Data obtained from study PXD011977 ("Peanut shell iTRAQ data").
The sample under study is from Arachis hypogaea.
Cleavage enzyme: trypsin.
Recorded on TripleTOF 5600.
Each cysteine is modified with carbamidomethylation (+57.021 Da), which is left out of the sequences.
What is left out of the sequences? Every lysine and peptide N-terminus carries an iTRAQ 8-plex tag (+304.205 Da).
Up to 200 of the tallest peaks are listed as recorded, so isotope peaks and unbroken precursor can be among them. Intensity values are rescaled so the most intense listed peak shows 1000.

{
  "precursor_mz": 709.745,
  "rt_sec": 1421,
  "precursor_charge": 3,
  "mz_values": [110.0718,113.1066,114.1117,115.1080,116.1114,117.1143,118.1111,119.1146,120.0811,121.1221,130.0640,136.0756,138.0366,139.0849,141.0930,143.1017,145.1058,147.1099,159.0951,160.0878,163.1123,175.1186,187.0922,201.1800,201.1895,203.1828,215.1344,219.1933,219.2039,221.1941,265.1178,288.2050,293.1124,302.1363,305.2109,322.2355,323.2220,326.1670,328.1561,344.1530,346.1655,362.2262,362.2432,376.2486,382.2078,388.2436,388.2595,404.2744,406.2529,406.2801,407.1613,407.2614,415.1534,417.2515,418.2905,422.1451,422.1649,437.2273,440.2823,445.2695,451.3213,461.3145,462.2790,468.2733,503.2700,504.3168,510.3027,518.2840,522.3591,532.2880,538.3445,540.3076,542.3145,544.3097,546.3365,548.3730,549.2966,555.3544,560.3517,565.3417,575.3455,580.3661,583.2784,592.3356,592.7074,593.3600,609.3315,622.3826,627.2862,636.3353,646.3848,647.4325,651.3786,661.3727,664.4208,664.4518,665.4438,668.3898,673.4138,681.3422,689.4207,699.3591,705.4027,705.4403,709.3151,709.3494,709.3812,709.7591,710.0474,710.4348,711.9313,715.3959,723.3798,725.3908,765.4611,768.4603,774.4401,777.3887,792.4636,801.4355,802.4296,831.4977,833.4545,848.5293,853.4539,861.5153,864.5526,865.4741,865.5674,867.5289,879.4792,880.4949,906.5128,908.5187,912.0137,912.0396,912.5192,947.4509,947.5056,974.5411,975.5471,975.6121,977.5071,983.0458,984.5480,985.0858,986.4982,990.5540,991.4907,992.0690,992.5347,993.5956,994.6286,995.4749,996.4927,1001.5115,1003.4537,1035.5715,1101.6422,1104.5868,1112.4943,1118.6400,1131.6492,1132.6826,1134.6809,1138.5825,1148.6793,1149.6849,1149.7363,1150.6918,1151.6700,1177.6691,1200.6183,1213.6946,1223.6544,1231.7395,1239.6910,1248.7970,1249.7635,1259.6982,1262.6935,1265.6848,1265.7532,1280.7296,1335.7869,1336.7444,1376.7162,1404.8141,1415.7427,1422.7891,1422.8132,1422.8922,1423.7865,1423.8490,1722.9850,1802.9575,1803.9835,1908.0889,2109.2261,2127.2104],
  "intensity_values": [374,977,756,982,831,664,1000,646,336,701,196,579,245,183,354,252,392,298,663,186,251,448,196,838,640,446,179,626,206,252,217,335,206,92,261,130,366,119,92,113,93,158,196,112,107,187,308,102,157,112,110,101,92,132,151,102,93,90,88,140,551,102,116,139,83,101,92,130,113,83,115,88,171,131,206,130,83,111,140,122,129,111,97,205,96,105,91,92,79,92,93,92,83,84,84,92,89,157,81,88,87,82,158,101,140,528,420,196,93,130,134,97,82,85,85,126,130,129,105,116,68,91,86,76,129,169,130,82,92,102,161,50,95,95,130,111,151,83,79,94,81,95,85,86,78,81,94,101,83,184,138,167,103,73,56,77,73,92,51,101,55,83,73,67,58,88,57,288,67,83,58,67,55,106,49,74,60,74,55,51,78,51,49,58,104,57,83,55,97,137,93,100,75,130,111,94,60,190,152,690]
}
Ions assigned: y1 (175.1186); y5 (864.5526); y6 (993.5956); y8 (1149.6849); y8 2+ (575.3455); y10 (1335.7869); y10 2+ (668.3898); y11 (1422.8132); y12 2+ (768.4603); b1 (406.2529); b2 (592.3356); b4 (792.4636); b5 (879.4792); b7 (1035.5715); y9-NH3 (1231.7395); y11-H2O (1404.8141); b4-H2O (774.4401); tag ion (305.2109); reporter (113.1066); reporter (114.1117); reporter (115.1080); reporter (116.1114); reporter (117.1143); reporter (118.1111); reporter (119.1146); reporter (121.1221); y8 13C (1150.6918)
First choice: TWISSVGVESIGKR
Estimated confidence: fairly high
Other contenders: nothing close
Mods: only the fixed ones
Chemical formula: C81[13C]14H159N25[15N]2O27
Calculated monoisotopic mass: 2126.2309 Da
Explained intensity: 27%
Protein's organism: Arachis hypogaea
Precursor neutral mass: 2126.213 Da
Order taken from the database: S10-K13